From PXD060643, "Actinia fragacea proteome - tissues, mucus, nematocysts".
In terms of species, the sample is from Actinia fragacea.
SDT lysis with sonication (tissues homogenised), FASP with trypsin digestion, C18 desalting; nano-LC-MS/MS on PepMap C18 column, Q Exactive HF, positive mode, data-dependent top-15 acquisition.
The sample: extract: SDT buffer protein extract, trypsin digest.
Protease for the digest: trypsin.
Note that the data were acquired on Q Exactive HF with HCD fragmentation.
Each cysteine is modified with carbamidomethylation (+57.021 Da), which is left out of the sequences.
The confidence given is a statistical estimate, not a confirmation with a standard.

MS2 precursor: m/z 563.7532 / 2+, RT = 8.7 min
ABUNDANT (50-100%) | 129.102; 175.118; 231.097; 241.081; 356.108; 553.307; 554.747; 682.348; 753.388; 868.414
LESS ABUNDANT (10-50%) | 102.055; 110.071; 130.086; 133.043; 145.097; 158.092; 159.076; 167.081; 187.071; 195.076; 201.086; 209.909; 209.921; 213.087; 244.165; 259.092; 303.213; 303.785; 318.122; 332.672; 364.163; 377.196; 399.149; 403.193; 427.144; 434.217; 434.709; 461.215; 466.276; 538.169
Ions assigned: 175.118 y1 +R; 303.213 y2 +K; 466.276 y3 +Y; 553.307 y4 +S; 682.348 y5 +E; 753.388 y6 +A; 377.196 y6(2+); 868.414 y7 +D; 434.709 y7(2+); 259.092 b2 +EE; 158.092 y1-NH3; 332.672 y5-H2O(2+); 241.081 b2-H2O; 356.108 b3-H2O; 427.144 b4-H2O; 102.055 a1; 231.097 a2; 554.747 p-H2O(2+); 159.076 internal DA-CO; 187.071 internal DA; 201.086 internal AE
Leading candidate: EEDAESYKR (99%)
PTMs: none; Calculated mass: 1125.4938 Da; Precursor error: -1.8 ppm; Intensity explained: 68%; Bonds covered: 7 of 8; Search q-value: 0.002; Protein: Tropomyosin-2-like (LOC116287308, A0A6P8H2K8); Position in protein: 45-53; Measured neutral mass: 1125.492 Da